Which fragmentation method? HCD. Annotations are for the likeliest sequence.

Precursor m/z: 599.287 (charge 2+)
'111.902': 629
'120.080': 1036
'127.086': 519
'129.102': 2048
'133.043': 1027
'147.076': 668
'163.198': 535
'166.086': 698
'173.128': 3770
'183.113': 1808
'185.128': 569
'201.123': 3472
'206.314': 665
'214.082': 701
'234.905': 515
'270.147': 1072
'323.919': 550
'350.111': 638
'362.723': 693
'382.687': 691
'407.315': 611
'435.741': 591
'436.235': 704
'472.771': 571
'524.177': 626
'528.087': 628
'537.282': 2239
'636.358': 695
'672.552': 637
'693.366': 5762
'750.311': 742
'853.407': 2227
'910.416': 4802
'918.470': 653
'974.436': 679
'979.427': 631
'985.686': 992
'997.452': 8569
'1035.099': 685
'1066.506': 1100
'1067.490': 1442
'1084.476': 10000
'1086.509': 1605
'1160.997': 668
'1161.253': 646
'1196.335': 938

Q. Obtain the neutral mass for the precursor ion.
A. 1196.559 Da, i.e. (m/z − 1.00728) × 2.

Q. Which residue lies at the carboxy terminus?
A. That is phenylalanine (F).

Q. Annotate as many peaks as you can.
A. 166.086 = y1, 436.235 = y3, 537.282 = y4, 636.358 = y5, 693.366 = y6, 853.407 = y7, 910.416 = y8, 997.452 = y9, 1084.476 = y10, 201.123 = b2, 979.427 = y9-H2O, 183.113 = b2-H2O, 270.147 = b3-H2O, 173.128 = a2, 120.080 = Imm-F, 133.043 = Imm-C(cam)

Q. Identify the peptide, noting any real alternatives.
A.
1) ISSGC(cam)GVTRNF (confidence 99%)

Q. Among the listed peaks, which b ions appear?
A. b2.

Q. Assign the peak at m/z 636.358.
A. Ion: y5. m/z: 636.358. Corresponds to the last 5 residues (VTRNF), charge 1+.